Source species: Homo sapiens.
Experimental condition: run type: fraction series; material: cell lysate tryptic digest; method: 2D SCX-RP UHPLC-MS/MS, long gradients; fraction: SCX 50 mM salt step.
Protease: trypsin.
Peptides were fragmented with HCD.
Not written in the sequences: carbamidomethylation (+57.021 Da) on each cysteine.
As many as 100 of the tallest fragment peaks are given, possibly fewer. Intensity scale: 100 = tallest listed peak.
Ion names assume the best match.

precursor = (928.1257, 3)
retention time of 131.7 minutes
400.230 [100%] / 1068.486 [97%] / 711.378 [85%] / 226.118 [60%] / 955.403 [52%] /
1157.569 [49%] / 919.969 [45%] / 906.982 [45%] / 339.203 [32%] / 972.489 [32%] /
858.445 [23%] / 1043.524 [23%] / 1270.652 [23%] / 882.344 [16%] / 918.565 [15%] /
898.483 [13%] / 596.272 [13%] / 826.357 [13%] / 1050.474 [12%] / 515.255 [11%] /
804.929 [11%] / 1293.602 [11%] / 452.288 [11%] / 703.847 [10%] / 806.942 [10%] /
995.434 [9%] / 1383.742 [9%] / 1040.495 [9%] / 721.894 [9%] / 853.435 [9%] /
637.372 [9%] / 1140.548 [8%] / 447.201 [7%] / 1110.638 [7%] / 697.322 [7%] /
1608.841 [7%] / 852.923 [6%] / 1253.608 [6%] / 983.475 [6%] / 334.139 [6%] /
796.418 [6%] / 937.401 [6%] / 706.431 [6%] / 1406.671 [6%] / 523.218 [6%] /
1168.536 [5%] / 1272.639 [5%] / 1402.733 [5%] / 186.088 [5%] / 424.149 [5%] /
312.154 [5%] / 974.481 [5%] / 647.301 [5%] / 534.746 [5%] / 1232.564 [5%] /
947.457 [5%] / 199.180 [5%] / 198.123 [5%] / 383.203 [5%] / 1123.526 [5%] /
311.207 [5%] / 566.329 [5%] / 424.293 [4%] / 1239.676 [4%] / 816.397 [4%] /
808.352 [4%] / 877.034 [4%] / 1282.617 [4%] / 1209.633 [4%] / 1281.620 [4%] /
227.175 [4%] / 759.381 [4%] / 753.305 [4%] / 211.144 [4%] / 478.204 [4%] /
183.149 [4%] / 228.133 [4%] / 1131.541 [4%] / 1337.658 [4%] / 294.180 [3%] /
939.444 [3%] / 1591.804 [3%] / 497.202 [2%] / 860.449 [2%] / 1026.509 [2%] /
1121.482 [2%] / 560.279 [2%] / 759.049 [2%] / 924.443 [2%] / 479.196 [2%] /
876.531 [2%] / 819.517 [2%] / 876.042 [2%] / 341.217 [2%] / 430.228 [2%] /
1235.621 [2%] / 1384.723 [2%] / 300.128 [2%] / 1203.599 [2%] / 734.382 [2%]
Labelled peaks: 400.230 is y_3, 515.255 is y_4, 711.378 is y_6, 858.445 is y_7, 972.489 is y_8, 1043.524 is y_9, 1157.569 is y_10, 1270.652 is y_11, 1383.742 is y_12, 1608.841 is y_14, 804.929 is y_14^2, 383.203 is y_3-NH3, 1026.509 is y_9-NH3, 1140.548 is y_10-NH3, 796.418 is y_14-NH3^2, 300.128 is int(NAN), 312.154 is int(PVD), 339.203 is int(LPQ), 341.217 is int(LIN), 447.201 is int(NANF), 452.288 is int(LPQL), 566.329 is int(PQLIN)
Call: [+42.0106]-M[+15.9949]YSYVTEELPQLINANFPVDPQR
Probability: 90%
Modified residues: acetylation on the N-terminus and oxidation on M1 | Formula: C125H188N30O40S | Monoisotopic mass: 2781.3320 Da | Precursor mass error: +8.4 ppm | Backbone bonds with an ion: 10 of 22 | From protein: S-formylglutathione hydrolase (ESD, P10768) | Species: Homo sapiens | Precursor neutral mass: 2781.355 Da | Residues whose order the peaks leave open: M1-L9, P10-Q11, P18-V19, P21-R23